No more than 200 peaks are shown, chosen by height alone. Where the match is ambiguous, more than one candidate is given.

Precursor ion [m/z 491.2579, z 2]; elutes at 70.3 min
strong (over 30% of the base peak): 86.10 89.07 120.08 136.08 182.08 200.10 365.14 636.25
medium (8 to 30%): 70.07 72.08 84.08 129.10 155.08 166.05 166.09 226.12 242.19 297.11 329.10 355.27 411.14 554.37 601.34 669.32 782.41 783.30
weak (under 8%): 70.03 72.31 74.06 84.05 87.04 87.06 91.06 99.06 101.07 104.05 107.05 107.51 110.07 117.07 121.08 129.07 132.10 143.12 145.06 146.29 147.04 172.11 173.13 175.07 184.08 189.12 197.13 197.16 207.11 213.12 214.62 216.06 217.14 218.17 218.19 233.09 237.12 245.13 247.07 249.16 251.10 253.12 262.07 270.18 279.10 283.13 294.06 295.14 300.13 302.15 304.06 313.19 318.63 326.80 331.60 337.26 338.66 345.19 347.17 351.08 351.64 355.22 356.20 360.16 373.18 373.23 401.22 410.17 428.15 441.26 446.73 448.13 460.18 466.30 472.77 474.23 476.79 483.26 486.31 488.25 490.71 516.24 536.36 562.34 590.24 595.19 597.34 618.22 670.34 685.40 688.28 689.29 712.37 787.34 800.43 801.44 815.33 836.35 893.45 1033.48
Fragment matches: y1 at 182.08 | y2 at 297.11 | y3 at 428.15 | y5 at 669.32 | y6 at 782.41 | b2 at 200.10 | b3 at 313.19 | b5 at 554.37 | b6 at 685.40 | b7 at 800.43 | y2-H2O at 279.10 | y7-NH3 at 893.45 | y7-H2O²⁺ at 446.73 | b5-H2O at 536.36 | a2 at 172.11 | internal LKL at 355.27 | internal LMD at 360.16 | internal LKLM at 486.31 | internal KLMD at 488.25 | Imm-Q-NH3 at 84.05 | Imm-K-NH3 at 84.08 | Imm-L/I at 86.10 | Imm-Q at 101.07 | Imm-M at 104.05 | Imm-Y at 136.08 | b7 isotope at 801.44
Best candidate: AQLKLMDY - 0.60 / AQLKIMDY - 0.40
Precursor neutral mass: 980.501 Da

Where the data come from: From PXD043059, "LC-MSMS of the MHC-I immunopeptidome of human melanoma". The sample was sourced from Homo sapiens. Recorded for this sample: extract: MHC class I immunoprecipitated peptides. No protease step here; the peptides were measured undigested. The experiment used orbitrap as its mass spectrometer.